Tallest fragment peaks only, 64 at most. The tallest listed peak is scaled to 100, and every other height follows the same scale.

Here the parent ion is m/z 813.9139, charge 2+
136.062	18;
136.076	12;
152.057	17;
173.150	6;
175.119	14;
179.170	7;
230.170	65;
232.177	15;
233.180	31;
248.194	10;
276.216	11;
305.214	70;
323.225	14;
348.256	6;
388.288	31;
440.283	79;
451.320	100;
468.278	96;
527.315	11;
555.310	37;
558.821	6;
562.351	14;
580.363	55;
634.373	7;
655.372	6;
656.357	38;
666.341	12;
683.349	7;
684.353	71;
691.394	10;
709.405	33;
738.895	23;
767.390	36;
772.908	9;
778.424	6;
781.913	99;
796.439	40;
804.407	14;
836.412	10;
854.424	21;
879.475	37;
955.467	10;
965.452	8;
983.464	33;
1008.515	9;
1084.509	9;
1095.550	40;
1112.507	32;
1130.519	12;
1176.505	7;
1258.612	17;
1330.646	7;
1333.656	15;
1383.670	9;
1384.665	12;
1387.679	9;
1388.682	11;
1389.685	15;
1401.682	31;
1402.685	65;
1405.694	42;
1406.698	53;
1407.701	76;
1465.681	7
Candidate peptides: {"[TMTpro]-YSEM[Oxidation]SEEK[TMTpro]": 0.99}
Bond coverage: 7 of 7
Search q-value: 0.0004
Protein: U2 snRNP-associated SURP motif-containing protein (U2surp, Q6NV83)
Identified fragments:
  451.320 y1 +K[TMTpro]
  580.363 y2 +E
  709.405 y3 +E
  796.439 y4 +S
  468.278 b1 +[TMTpro]-Y
  555.310 b2 +S
  684.353 b3 +E
  1176.505 b7
  562.351 y2-H2O
  691.394 y3-H2O
  778.424 y4-H2O
  879.475 y5-CH4SO
  1008.515 y6-CH4SO
  1095.550 y7-CH4SO
  666.341 b3-H2O
  767.390 b4-CH4SO
  854.424 b5-CH4SO
  983.464 b6-CH4SO
  1112.507 b7-CH4SO
  440.283 a1
  527.315 a2
  656.357 a3
  781.913 p-CH4SO^2
  136.076 imm. Y
  305.214 intact tag

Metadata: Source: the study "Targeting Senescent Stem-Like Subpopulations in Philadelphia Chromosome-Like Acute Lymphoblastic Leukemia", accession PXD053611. Sample source (organism): Mus musculus. The study looks for mechanisms of therapeutic escape in CRLF2-rearranged Ph-like acute lymphoblastic leukemia patient-derived xenografts treated in vivo with the JAK inhibitor ruxolitinib. Leukemia cells harvested at five treatment timepoints from two xenograft models were combined in one TMT16 phosphoproteomics pool. The pool was fractionated, and each run is one fraction. Protease for the digest: trypsin. Instrument: Q Exactive HF; fragmentation: HCD.